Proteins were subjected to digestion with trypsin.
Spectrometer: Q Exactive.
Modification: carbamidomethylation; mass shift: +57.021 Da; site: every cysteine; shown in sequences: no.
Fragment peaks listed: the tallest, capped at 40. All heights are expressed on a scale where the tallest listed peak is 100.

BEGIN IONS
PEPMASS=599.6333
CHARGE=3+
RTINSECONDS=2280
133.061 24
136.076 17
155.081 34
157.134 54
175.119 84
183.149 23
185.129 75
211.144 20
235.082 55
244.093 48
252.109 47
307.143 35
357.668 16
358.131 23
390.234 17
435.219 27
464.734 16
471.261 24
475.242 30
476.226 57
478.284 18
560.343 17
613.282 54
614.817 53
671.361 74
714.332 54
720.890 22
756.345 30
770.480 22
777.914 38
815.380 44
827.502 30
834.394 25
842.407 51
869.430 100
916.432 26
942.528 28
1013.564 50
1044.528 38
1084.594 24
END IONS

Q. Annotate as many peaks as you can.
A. y(1) +R = 175.119; y(3) +WD = 476.226; y(4) +H = 613.282; y(4)^2 = 307.143; y(5) +T = 714.332; y(5)^2 = 357.668; y(6) +T = 815.380; y(7)^2 +L = 464.734; y(14)^2 = 842.407; b(8) = 869.430; b(8)^2 = 435.219

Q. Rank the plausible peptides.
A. LGGRPCLDLTTHWDR, very strong, 99%

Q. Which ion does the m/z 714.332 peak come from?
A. The m/z 714.332 peak is y(5), meaning the last 5 residues (THWDR), charge 1+.